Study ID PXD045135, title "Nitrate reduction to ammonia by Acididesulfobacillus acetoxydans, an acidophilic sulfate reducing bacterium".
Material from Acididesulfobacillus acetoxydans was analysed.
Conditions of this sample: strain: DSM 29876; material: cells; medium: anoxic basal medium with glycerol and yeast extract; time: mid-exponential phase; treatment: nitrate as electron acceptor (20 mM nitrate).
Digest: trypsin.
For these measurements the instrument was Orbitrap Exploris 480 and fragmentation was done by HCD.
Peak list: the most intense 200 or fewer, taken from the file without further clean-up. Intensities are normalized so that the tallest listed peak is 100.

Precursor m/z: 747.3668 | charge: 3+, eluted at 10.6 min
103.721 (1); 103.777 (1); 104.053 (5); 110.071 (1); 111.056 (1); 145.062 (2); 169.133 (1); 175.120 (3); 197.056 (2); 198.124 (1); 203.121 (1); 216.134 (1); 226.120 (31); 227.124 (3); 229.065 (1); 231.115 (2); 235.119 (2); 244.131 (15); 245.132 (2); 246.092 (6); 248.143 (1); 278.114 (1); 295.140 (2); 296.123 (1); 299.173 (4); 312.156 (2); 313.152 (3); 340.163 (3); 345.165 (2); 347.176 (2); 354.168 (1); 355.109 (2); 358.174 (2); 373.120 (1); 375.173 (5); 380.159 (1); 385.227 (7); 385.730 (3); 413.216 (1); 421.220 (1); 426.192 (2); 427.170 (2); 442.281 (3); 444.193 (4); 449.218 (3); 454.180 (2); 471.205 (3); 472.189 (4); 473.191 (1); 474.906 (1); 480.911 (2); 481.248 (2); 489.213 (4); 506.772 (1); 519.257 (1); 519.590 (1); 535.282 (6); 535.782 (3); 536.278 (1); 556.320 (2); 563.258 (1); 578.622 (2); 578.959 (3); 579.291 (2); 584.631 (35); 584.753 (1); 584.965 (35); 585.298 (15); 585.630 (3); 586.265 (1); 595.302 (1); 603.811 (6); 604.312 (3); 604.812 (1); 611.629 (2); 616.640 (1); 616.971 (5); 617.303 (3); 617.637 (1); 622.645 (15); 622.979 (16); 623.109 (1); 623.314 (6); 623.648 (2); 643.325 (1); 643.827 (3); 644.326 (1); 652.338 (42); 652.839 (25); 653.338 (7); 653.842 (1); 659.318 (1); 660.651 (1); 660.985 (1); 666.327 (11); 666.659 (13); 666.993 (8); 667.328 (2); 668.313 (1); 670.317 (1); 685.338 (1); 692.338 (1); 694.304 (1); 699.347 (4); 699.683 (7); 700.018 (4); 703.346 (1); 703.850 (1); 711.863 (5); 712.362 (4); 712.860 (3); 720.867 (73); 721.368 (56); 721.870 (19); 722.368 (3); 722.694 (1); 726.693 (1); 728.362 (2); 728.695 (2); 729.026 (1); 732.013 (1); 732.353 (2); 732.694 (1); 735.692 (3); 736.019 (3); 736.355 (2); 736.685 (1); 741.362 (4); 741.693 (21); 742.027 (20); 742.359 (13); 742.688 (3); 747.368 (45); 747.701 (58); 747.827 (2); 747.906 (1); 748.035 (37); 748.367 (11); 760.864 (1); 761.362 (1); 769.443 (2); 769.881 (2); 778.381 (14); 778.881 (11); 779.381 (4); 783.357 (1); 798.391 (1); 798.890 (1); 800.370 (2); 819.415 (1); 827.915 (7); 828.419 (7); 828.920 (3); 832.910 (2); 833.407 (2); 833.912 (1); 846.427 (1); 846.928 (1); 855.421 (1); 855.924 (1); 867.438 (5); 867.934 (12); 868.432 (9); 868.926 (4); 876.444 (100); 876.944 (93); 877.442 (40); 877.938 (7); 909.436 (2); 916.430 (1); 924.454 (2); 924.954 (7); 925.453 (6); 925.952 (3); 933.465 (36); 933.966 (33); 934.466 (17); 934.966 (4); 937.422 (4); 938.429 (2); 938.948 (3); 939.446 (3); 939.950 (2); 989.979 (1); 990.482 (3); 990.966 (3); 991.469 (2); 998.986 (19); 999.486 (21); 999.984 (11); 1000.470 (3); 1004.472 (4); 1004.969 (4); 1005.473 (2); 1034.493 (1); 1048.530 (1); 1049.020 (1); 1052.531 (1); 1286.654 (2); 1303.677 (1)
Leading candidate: GSVMNPVDHPHGGGEGRNPIGR (secure)
PTMs: none
Formula: C92H146N34O30S
Calculated monoisotopic mass: 2239.0665 Da
Error: +5.4 ppm
Matched intensity: 80%
Bond coverage: 16 of 21
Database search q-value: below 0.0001
Protein: Large ribosomal subunit protein uL2 (rplB, A0A8S0WLR4)
Observed mass: 2239.079 Da
Explained peaks: 175.12 = y1, 442.28 = y4, 556.32 = y5, 769.44 = y7, 385.23 = y7++, 506.77 = y10++, 535.28 = y11++, 603.81 = y12++, 1303.68 = y13, 652.34 = y13++, 720.87 = y14++, 778.38 = y15++, 827.92 = y16++, 876.44 = y17++, 933.47 = y18++, 998.99 = y19++, 666.33 = y19+++, 699.35 = y20+++, 728.36 = y21+++, 145.06 = b2, 244.13 = b3, 375.17 = b4, 489.21 = b5, 586.27 = b6, 685.34 = b7, 800.37 = b8, 937.42 = b9, 1052.53 = y11-NH3, 595.30 = y12-NH3++, 643.83 = y13-NH3++, 711.86 = y14-H2O++, 867.44 = y17-H2O++, 867.93 = y17-NH3++, 924.45 = y18-H2O++, 924.95 = y18-NH3++, 989.98 = y19-H2O++, 226.12 = b3-H2O, 471.21 = b5-H2O, 472.19 = b5-NH3, 668.31 = b7-NH3, 216.13 = a3, 347.18 = a4, 741.36 = parent-H2O+++, 741.69 = parent-NH3+++, 747.37 = parent+++, 203.12 = int(VM-CO), 231.12 = int(VM), 235.12 = int(HP), 246.09 = int(MN), 312.16 = int(PVD), 449.22 = int(PVDH), 104.05 = immonium M, 110.07 = immonium H, 227.12 = b3-H2O M+1, 245.13 = b3 M+1, 385.73 = y7++ M+1, 473.19 = b5-NH3 M+1, 535.78 = y11++ M+1, 604.31 = y12++ M+1, 604.81 = y12++ M+2, 644.33 = y13-NH3++ M+1, 652.84 = y13++ M+1, 653.34 = y13++ M+2, 653.84 = y13++ M+3, 666.66 = y19+++ M+1, 666.99 = y19+++ M+2, 667.33 = y19+++ M+3, 699.68 = y20+++ M+1, 700.02 = y20+++ M+2, 712.36 = y14-H2O++ M+1, 712.86 = y14-H2O++ M+2, 721.37 = y14++ M+1, 721.87 = y14++ M+2, 722.37 = y14++ M+3, 728.70 = y21+++ M+1, 729.03 = y21+++ M+2, 742.03 = parent-NH3+++ M+1, 742.36 = parent-NH3+++ M+2, 742.69 = parent-NH3+++ M+3, 747.70 = parent+++ M+1, 748.04 = parent+++ M+2, 748.37 = parent+++ M+3, 778.88 = y15++ M+1, 779.38 = y15++ M+2, 828.42 = y16++ M+1, 828.92 = y16++ M+2, 868.43 = y17-NH3++ M+1, 868.93 = y17-NH3++ M+2, 876.94 = y17++ M+1, 877.44 = y17++ M+2, 877.94 = y17++ M+3, 925.45 = y18-NH3++ M+1, 925.95 = y18-NH3++ M+2, 933.97 = y18++ M+1, 934.47 = y18++ M+2, 934.97 = y18++ M+3, 938.43 = b9 M+1, 999.49 = y19++ M+1, 999.98 = y19++ M+2